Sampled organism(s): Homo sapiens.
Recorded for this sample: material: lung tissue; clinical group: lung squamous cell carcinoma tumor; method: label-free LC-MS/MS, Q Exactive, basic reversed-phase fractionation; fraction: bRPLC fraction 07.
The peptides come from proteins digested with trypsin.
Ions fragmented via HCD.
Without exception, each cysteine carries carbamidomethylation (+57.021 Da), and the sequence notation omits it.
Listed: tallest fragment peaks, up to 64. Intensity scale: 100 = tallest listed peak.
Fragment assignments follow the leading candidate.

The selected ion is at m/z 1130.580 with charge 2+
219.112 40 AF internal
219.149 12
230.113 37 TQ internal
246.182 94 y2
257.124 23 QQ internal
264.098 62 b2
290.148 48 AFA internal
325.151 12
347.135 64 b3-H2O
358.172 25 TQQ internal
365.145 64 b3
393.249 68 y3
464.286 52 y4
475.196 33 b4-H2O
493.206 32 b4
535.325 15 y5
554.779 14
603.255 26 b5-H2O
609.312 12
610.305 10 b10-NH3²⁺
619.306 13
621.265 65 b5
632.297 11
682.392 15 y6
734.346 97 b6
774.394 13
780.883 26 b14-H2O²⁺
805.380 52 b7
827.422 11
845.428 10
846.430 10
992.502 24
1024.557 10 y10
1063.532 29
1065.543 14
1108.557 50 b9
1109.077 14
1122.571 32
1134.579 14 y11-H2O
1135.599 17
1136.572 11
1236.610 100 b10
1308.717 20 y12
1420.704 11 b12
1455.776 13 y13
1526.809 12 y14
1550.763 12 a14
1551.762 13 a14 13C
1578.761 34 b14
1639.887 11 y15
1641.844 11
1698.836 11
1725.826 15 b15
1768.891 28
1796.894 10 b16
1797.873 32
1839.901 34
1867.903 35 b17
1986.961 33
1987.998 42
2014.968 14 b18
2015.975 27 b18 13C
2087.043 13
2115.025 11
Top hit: (+43.01)-GYTQQLAFRQPSSAFAAFVK (prob. 99%)
Mods: carbamylation on the N-terminus
Theoretical neutral mass: 2259.1437 Da
Bond coverage: 15 of 19
Protein: Complement C3 (C3, P01024)
Location: 1052-1071
Organism: Homo sapiens
Observed mass: 2259.145 Da
Order taken from the database: G1-Y2, P11-S12, S13-A14, V19-K20